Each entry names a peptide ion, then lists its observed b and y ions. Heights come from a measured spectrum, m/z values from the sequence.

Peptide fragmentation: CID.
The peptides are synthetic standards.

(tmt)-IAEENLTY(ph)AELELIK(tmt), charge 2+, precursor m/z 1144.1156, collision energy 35
343.254	22	b1
376.276	90	y1
414.291	20	b2
489.360	33	y2
522.829	15	y7++
543.334	40	b3
602.444	53	y3
644.344	7	y8++
672.377	37	b4
694.867	6	y9++
731.486	19	y4
751.409	6	y10++
786.419	60	b5
808.431	16	y11++
844.570	44	y5
872.952	29	y12++
899.504	75	b6
937.474	62	y13++
973.613	50	y6
1000.551	71	b7
1044.650	100	y7
1243.581	26	b8
1287.680	36	y8
1314.618	29	b9
1388.728	32	y9
1443.661	50	b10
1501.812	24	y10
1556.745	25	b11
1615.855	33	y11
1685.787	43	b12
1744.897	10	y12
1798.871	22	b13
1873.940	5	y13
1911.955	37	b14
1944.977	20	y14

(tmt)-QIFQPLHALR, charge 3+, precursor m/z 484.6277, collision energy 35
175.119	4	y1
248.653	19	y4++
288.203	4	y2
305.195	1	y5++
353.722	34	y6++
358.229	9	b1
359.240	24	y3
417.751	5	y7++
471.313	70	b2
491.285	1	y8++
496.299	61	y4
547.321	8	b7++
547.827	6	y9++
582.840	3	b8++
609.383	11	y5
618.381	44	b3
639.382	4	b9++
706.436	100	y6
746.440	50	b4
834.494	4	y7
956.577	6	b6

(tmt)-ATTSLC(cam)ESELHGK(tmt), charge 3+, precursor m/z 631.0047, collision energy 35
217.152	1	y2++
285.682	35	y3++
301.207	2	b1
342.224	11	y4++
376.276	13	y1
402.255	2	b2
406.745	1	y5++
433.297	100	y2
450.261	15	y6++
503.303	3	b3
514.782	2	y7++
570.356	71	y3
590.335	12	b4
594.798	5	y8++
651.340	2	y9++
683.440	16	y4
694.856	2	y10++
703.419	29	b5
729.858	35	b11++
745.380	4	y11++
758.369	11	b12++
795.903	4	y12++
812.483	5	y5
863.449	12	b6
899.515	5	y6
992.492	18	b7
1028.557	2	y7
1079.524	3	b8
1208.567	19	b9
1321.651	20	b10

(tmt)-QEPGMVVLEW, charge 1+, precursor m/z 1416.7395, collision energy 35
487.271	22	b2
584.324	2	b3
641.346	7	b4
772.386	28	b5
871.455	40	b6
930.475	18	y8
970.523	57	b7
1059.518	2	y9
1083.607	50	b8
1212.650	100	b9

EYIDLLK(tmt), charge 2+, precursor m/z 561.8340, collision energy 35
293.113	3	b2
376.276	100	y1
406.197	6	b3
415.781	6	y5++
489.360	67	y2
497.313	2	y6++
521.224	8	b4
602.444	3	y3
634.308	27	b5
717.471	17	y4
747.392	43	b6
830.555	2	y5

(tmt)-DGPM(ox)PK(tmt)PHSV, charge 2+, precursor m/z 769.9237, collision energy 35
342.177	8	y3
345.197	100	b1
402.219	12	b2
439.230	22	y4
447.274	4	y6++
499.271	4	b3
520.792	2	y7++
550.812	30	b6++
569.318	3	y8++
597.829	45	y9++
599.339	5	b7++
646.307	33	b4
667.868	67	b8++
711.384	38	b9++
743.360	3	b5
796.488	2	y5
893.541	54	y6
1040.576	3	y7
1100.617	39	b6
1137.629	8	y8
1194.650	73	y9
1197.670	1	b7

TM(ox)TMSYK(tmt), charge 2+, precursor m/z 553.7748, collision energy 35
249.090	34	b2
350.138	23	b3
376.276	79	y1
379.209	1	y4++
429.733	4	y5++
481.179	24	b4
503.251	9	y6++
539.339	57	y2
568.211	8	b5
626.371	100	y3
731.274	17	b6
757.412	38	y4
858.459	93	y5

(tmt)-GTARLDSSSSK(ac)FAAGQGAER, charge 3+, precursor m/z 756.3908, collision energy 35
287.192	3	b1
304.162	2	y2
308.192	13	b4++
344.672	2	y7++
364.734	4	b5++
380.191	1	y8++
388.239	5	b2
422.248	100	b6++
432.220	10	y4
459.276	7	b3
465.764	7	b7++
509.280	3	b8++
538.778	5	y10++
552.796	7	b9++
560.279	5	y5
582.294	10	y11++
596.312	10	b10++
615.378	3	b4
617.300	39	y6
625.810	6	y12++
669.326	3	y13++
681.365	52	b11++
688.337	50	y7
712.842	11	y14++
728.462	9	b5
759.374	4	y8
790.418	72	b13++
825.936	28	b14++
826.897	35	y16++
843.489	11	b6
854.447	22	b15++
904.948	6	y17++
906.443	44	y9
918.476	27	b16++
930.521	2	b7
940.466	6	y18++
946.987	17	b17++
982.505	21	b18++
990.990	2	y19++
1017.553	3	b8
1047.027	67	b19++
1076.548	14	y10
1104.585	2	b9
1163.580	12	y11
1191.617	8	b10
1250.612	6	y12
1337.644	6	y13
1361.722	4	b11
1424.676	41	y14
1508.791	2	b12
1539.703	1	y15
1579.828	2	b13